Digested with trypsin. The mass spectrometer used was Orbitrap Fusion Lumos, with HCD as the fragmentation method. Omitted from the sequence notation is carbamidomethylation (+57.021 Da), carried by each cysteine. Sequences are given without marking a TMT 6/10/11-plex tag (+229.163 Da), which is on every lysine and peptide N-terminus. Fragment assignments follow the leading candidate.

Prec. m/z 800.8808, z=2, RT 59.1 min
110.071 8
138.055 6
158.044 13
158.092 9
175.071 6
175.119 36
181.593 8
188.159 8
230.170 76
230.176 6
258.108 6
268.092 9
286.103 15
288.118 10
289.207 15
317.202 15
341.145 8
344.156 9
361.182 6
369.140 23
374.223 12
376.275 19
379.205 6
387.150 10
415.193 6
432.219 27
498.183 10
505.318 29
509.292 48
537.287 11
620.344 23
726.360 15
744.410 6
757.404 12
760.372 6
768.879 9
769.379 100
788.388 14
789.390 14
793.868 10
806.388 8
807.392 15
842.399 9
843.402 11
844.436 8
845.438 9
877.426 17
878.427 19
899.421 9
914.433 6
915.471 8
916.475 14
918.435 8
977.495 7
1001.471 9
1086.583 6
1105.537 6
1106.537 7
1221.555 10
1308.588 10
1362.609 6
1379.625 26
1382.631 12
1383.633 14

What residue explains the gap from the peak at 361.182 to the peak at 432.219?
Spacing 71.037 -> alanine (A), residue mass 71.037.

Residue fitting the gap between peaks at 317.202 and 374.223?
Observed difference: 57.021. Matching residue: glycine (G). Residue mass: 57.021.

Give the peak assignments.
158.092 → y1-NH3
175.119 → y1
230.170 → tag ion
258.108 → internal EGA
289.207 → a1
317.202 → b1
344.156 → y3-NH3
361.182 → y3
374.223 → b2
387.150 → internal EAGE
415.193 → y4-NH3
432.219 → y4
509.292 → a3
537.287 → b3
768.879 → prec-CH4SO++
788.388 → y8
806.388 → b6-CH4SO
877.426 → b7-CH4SO
899.421 → y9-H2O
1105.537 → b9-CH4SO
1106.537 → b9-CH4SO isotope

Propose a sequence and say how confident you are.
SGYM(+15.99)EGAVEAGER
Est. probability: 99%